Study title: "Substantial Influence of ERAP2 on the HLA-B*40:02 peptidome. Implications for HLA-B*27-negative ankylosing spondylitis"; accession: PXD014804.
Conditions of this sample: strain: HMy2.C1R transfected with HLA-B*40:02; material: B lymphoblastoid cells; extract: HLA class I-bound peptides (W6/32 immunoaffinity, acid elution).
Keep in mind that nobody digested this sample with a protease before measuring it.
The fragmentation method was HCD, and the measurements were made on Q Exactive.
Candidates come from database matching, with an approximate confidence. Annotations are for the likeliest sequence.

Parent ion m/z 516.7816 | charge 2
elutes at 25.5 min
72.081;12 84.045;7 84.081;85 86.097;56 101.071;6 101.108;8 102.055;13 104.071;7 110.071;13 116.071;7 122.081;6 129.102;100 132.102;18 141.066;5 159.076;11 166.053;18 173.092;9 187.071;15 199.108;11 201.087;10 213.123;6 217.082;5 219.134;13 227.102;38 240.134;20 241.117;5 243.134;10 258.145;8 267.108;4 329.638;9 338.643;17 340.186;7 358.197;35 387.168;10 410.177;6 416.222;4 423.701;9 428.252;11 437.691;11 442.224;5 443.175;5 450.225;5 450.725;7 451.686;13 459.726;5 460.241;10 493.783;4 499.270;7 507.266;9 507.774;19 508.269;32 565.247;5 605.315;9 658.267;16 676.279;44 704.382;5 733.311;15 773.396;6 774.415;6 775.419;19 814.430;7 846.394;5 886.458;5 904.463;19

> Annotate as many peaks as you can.
- 132.102: y(1) +I
- 219.134: y(2) +S
- 605.315: y(5) +KEE
- 704.382: y(6) +V
- 775.419: y(7) +A
- 904.463: y(8) +E
- 258.145: b(2) +KE
- 428.252: b(4) +AV
- 814.430: b(7) +KEE
- 886.458: y(8)-18
- 240.134: b(2)-18
- 241.117: b(2)-17
- 101.108: a(1)
- 507.774: precursor-18^2+
- 508.269: precursor-17^2+
- 72.081: imm. V
- 84.045: imm. E-18
- 84.081: imm. K-17
- 86.097: imm. L/I
- 102.055: imm. E

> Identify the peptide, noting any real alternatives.
KEAVKEESI
Reliability: very strong